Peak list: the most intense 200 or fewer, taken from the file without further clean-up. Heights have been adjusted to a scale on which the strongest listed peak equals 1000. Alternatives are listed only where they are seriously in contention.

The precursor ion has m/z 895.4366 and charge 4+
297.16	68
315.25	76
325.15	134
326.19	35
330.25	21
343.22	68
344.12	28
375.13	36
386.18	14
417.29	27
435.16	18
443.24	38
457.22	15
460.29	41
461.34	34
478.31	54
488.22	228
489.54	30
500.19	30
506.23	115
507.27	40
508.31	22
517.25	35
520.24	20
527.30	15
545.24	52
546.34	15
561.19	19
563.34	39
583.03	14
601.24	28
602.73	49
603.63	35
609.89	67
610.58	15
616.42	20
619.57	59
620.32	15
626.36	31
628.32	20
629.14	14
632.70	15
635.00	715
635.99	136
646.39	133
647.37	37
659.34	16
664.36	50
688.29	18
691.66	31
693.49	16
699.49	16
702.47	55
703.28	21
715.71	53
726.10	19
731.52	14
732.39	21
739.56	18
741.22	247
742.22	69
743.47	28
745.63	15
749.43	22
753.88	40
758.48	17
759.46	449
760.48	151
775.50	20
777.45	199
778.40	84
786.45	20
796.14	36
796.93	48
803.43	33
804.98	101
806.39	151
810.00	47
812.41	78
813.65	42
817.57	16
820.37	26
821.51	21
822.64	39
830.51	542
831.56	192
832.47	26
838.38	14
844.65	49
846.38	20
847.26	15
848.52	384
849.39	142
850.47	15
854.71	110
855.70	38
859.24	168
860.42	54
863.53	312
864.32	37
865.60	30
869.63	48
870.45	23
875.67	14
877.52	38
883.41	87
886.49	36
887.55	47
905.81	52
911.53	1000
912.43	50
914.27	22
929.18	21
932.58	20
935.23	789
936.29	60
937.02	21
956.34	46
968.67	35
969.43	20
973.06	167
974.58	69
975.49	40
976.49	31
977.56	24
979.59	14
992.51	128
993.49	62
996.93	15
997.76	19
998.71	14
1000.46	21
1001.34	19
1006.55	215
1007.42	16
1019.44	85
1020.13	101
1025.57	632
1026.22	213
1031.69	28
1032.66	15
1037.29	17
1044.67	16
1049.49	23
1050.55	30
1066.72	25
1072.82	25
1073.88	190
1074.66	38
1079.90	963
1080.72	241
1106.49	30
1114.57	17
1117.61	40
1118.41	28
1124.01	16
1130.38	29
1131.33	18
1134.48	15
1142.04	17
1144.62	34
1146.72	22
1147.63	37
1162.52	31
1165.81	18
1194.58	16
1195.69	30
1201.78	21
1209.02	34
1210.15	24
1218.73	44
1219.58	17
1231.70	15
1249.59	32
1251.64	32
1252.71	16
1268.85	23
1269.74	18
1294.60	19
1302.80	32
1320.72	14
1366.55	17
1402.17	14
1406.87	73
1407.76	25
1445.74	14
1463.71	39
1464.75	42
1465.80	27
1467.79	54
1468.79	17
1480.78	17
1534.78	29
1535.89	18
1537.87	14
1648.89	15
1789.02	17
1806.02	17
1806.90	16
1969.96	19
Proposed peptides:
  GATIYGTLAGSGISADAHDIVQPDPSGYGQASAM[Oxidation]RK (99%)
Modified residues: oxidation on M34
Molecular formula: C152H240N44O54S
Matched intensity: 54%
Cleavages seen: 15 of 35
Order not shown by the fragments: G1-I4, G10-S11, A15-H18, D19-I20, P23-D24, P25-K36
Assignments:
635.00	y12 2+
741.22	y14 2+
804.98	y15 2+
854.71	y16 2+
968.67	y18 2+
1209.02	y23 2+
806.39	y23 3+
863.53	y25 3+
935.23	y28 3+
1006.55	y30 3+
1025.57	y31 3+
1079.90	y32 3+
343.22	b4
506.23	b5
563.34	b6
664.36	b7
777.45	b8
848.52	b9
992.51	b11
1049.49	b12
1162.52	b13
1249.59	b14
846.38	y8-H2O
325.15	b4-H2O
488.22	b5-H2O
545.24	b6-H2O
759.46	b8-H2O
830.51	b9-H2O
1144.62	b13-H2O
646.39	b7-H2O or y18 3+
1073.88	y32-H2O 3+ or y32-NH3 3+
507.27	b5 13C
546.34	b6-H2O 13C
760.48	b8-H2O 13C
778.40	b8 13C
831.56	b9-H2O 13C
849.39	b9 13C
993.49	b11 13C

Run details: The origin of the sample is Cutibacterium granulosum DSM 20700. Digestion was done with trypsin. Spectra from Orbitrap Fusion Lumos, fragmentation method CID. The fragment scans are low resolution (about ±0.5 m/z).